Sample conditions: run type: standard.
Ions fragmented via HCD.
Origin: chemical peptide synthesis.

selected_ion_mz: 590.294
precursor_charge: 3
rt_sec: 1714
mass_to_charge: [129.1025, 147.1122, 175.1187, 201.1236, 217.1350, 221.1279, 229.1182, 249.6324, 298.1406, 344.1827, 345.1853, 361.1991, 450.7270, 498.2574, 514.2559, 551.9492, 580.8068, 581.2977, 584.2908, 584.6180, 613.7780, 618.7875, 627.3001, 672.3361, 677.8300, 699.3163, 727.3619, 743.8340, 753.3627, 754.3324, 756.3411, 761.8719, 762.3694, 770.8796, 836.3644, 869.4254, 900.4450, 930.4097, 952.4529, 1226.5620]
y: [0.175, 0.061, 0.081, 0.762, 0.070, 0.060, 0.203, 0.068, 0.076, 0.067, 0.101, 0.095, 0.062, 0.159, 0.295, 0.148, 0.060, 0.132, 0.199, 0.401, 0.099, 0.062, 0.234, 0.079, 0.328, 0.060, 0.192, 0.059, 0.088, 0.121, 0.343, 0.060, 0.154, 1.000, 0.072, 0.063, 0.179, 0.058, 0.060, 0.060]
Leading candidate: DISVKENNLEEHWR
Match probability: 99%
Molecular formula: C76H117N23O26
Calculated monoisotopic mass: 1767.8540 Da
Bonds covered: 11 of 13
Measured neutral mass: 1767.860 Da
Explained peaks: [(175.1187, "y1+"), (201.1236, "a2+"), (229.1182, "b2+"), (249.6324, "y3++"), (298.1406, "b3-H2O+"), (361.1991, "y2+"), (450.7270, "b8++"), (498.2574, "y3+"), (514.2559, "y12+++"), (551.9492, "y13+++"), (584.2908, "precursor-H2O+++"), (584.6180, "precursor-NH3+++"), (613.7780, "y9++"), (627.3001, "y4+"), (677.8300, "y10++"), (727.3619, "y11++"), (756.3411, "y5+"), (761.8719, "y12-H2O++"), (762.3694, "y12-NH3++"), (770.8796, "y12++"), (869.4254, "y6+"), (900.4450, "b8+"), (1226.5620, "y9+")]